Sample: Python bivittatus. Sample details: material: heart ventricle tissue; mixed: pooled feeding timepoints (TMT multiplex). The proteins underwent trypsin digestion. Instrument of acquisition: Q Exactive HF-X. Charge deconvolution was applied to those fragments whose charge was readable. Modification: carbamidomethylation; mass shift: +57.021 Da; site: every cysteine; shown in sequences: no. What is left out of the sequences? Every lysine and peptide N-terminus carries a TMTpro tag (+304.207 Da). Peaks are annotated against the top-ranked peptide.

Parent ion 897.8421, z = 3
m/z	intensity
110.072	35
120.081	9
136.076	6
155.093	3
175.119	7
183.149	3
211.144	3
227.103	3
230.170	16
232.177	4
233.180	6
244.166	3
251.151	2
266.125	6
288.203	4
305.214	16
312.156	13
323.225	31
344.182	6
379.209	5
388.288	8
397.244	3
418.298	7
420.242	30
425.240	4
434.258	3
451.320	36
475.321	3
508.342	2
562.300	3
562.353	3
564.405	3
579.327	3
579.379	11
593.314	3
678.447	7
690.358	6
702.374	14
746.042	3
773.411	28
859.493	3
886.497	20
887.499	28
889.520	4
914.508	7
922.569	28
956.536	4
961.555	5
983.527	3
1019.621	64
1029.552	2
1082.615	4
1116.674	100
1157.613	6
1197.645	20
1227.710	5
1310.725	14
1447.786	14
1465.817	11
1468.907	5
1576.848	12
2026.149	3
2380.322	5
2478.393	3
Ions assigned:
y1 +K	451.320
y2 +Q	579.379
y3 +V	678.447
y5 +PF	922.569
y6 +P	1019.621
y7 +P	1116.674
b1 +D	420.242
b4 +PGQ	702.374
b5 +A	773.411
b6 +L	886.497
b8 +PV	1082.615
b9 +D	1197.645
b10 +I	1310.725
b11 +H	1447.786
y2-NH3	562.353
y8-NH3	1227.710
LP-CO internal	183.149
LP internal	211.144
IH internal	251.151
HQ internal	266.125
PVD internal	312.156
IHQ internal	379.209
LPVD internal	425.240
PVDIH internal	562.300
PVDIHQ internal	690.358
Imm-H	110.072
Imm-F	120.081
whole tag	305.214
First choice: DPGQALPVDIHQPPPFVQK, 99%
Molecular formula: C112[13C]14H197N27[15N]4O33
Theoretical neutral mass: 2690.5041 Da
Precursor mass error: +0.1 ppm
Matched intensity: 69%
Bonds covered: 14 of 18
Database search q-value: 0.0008
Protein's organism: Python bivittatus
Precursor neutral mass: 2690.504 Da
Residues the ladder does not order: P2-Q4, P7-V8, P15-F16